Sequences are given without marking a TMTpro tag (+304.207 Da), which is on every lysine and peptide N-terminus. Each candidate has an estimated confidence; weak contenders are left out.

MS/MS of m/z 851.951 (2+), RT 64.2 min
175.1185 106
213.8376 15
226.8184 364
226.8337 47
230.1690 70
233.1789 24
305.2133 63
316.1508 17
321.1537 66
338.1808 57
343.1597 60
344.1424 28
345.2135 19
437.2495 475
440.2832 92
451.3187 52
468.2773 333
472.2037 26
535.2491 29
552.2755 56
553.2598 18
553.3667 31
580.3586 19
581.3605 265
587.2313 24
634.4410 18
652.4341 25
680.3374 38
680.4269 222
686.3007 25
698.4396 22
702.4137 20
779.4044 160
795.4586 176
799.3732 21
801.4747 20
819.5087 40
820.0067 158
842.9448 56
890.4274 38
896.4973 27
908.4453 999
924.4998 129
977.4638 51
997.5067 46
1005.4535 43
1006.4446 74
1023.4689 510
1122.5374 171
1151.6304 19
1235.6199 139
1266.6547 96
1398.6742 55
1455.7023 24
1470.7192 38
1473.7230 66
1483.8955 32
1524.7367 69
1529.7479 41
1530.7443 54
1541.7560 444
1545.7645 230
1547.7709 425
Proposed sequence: YIVN[+0.9840]EVQDVYR - very strong
Modified residues: deamidation on N4
Theoretical neutral mass: 1701.8898 Da
Explained intensity: 64%
Cleavages seen: 10 of 10
Neutral mass: 1701.887 Da
Residues whose order the peaks leave open: none
Ions assigned: 175.1185 [y1] | 338.1808 [y2] | 437.2495 [y3] | 552.2755 [y4] | 680.3374 [y5] | 779.4044 [y6] | 908.4453 [y7] | 1023.4689 [y8] | 1122.5374 [y9] | 1235.6199 [y10] | 468.2773 [b1] | 581.3605 [b2] | 680.4269 [b3] | 795.4586 [b4] | 924.4998 [b5] | 1151.6304 [b7] | 1266.6547 [b8] | 321.1537 [y2-NH3] | 535.2491 [y4-NH3] | 890.4274 [y7-H2O] | 1005.4535 [y8-H2O] | 1006.4446 [y8-NH3] | 553.2598 [y9-NH3 2+] | 440.2832 [a1] | 553.3667 [a2] | 652.4341 [a3] | 896.4973 [a5] | 842.9448 [p-H2O 2+] | 343.1597 [int(VQD)] | 344.1424 [int(VN[+0.9840]E)] | 472.2037 [int(N[+0.9840]EVQ)] | 305.2133 [intact tag]

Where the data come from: The enzyme used for digestion was trypsin. Mass spectrometer used: Orbitrap Fusion Lumos.